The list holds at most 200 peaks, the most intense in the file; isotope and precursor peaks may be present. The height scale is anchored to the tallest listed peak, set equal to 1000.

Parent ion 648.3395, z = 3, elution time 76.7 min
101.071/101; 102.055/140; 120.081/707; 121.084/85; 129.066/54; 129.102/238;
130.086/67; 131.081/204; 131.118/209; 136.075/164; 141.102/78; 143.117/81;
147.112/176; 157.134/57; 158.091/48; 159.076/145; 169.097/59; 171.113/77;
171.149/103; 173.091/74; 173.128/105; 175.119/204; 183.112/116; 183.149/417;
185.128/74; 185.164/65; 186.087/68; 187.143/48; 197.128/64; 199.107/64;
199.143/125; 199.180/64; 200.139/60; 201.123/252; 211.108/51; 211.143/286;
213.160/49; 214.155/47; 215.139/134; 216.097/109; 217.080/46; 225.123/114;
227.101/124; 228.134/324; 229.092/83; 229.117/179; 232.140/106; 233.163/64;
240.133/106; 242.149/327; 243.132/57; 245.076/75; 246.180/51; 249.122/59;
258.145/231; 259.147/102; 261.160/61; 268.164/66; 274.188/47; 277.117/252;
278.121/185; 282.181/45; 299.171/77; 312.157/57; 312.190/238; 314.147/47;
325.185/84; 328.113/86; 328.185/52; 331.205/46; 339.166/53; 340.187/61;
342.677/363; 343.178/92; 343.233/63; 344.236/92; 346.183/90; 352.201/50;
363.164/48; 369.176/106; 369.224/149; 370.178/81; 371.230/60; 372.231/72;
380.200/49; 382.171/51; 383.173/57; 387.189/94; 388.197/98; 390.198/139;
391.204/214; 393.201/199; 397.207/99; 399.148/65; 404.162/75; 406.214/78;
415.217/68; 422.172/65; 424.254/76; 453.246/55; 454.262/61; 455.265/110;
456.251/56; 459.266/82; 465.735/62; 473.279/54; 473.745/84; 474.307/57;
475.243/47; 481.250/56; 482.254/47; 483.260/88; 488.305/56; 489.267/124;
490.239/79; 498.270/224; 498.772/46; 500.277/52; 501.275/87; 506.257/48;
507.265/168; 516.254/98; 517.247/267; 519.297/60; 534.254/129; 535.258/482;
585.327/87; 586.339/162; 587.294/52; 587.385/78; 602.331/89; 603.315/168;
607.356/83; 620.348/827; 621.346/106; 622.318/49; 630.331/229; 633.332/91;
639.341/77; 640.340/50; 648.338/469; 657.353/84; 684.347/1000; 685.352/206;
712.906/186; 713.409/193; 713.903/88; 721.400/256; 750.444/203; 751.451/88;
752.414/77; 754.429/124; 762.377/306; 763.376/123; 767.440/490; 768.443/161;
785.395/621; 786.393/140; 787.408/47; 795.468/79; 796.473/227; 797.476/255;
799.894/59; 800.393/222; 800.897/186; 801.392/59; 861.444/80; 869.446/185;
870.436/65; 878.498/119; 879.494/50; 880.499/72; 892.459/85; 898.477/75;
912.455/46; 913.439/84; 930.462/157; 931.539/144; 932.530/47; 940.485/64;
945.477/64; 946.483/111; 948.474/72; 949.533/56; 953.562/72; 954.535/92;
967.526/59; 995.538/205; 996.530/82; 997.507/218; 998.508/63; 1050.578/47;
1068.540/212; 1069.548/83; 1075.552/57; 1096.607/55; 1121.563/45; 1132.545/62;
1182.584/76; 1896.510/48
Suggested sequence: LQTVTNFGSPITPAM[+15.9949]PPR
Match probability: 99%
Molecular formula: C86H139N23O26S | Error: -0.8 ppm | Explained intensity: 31% | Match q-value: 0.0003 | Observed mass: 1941.997 Da | Residues the ladder does not order: L1-Q2, T3-N6, F7-G8
Fragment ions: 175.119 is y1+, 369.224 is y3+, 516.254 is y4+, 587.294 is y5+, 684.347 is y6+, 342.677 is y6++, 785.395 is y7+, 393.201 is y7++, 898.477 is y8+, 995.538 is y9+, 498.270 is y9++, 242.149 is b2+, 657.353 is b6+, 861.444 is b8+, 948.474 is b9+, 158.091 is y1-NH3+, 620.348 is y6-CH4SO+, 721.400 is y7-CH4SO+, 931.539 is y9-CH4SO+, 489.267 is y9-H2O++, 225.123 is b2-NH3+, 325.185 is b3-H2O+, 424.254 is b4-H2O+, 639.341 is b6-H2O+, 930.462 is b9-H2O+, 214.155 is a2+, 648.338 is precursor+++, 312.190 is int. PIT, 363.164 is int. TNF, 101.071 is immonium Q, 120.081 is immonium F, 121.084 is immonium F isotope, 343.178 is y6++ isotope, 498.772 is y9++ isotope, 621.346 is y6-CH4SO+ isotope, 640.340 is b6-H2O+ isotope, 685.352 is y6+ isotope, 786.393 is y7+ isotope

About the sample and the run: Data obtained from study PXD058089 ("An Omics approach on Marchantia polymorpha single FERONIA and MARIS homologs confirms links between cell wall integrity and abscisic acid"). The sample was prepared from Marchantia polymorpha. Recorded for this sample: run type: fraction series; material: thallus with rhizoids; pooled conditions: Tak-1, Tak-2, Mpfer-1, Mpmri-1; extract: strong cation exchange fractionation; fraction: SCX fraction 6. Cleaved with trypsin. MS instrument: Q Exactive Plus | fragmentation: HCD.